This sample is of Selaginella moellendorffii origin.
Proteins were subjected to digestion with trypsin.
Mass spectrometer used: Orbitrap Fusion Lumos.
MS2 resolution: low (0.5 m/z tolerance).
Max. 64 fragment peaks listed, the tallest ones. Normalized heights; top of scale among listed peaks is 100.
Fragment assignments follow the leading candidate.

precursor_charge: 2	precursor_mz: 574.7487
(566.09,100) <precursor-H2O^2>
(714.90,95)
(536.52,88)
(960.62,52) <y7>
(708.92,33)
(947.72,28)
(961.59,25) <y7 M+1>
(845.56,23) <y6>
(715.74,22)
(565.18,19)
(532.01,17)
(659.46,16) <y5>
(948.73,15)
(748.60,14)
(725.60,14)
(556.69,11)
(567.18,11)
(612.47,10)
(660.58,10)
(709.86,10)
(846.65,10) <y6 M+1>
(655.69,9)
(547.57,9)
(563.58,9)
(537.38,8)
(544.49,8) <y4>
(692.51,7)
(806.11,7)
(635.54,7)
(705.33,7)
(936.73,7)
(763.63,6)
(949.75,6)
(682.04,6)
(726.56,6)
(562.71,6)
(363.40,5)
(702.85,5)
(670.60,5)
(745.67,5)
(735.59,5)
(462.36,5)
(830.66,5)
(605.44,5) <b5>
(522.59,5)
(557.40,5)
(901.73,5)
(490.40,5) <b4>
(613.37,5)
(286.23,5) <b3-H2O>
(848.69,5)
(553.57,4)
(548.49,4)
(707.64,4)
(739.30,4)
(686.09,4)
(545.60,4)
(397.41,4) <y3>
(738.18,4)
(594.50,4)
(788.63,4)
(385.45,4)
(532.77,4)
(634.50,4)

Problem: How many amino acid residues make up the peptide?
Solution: 9 residues long.

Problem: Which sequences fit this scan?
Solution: {"STDWDFYSK": "99%"}

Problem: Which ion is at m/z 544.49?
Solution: Peak m/z 544.49 -> y4: the last 4 residues (FYSK), charge 1+.

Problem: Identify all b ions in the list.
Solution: b4 and b5.

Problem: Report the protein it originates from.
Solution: Ubiquinone biosynthesis protein (SELMODRAFT_94880, D8RJF6), residues 137 to 145 (not unique: other genes encoding it, 1).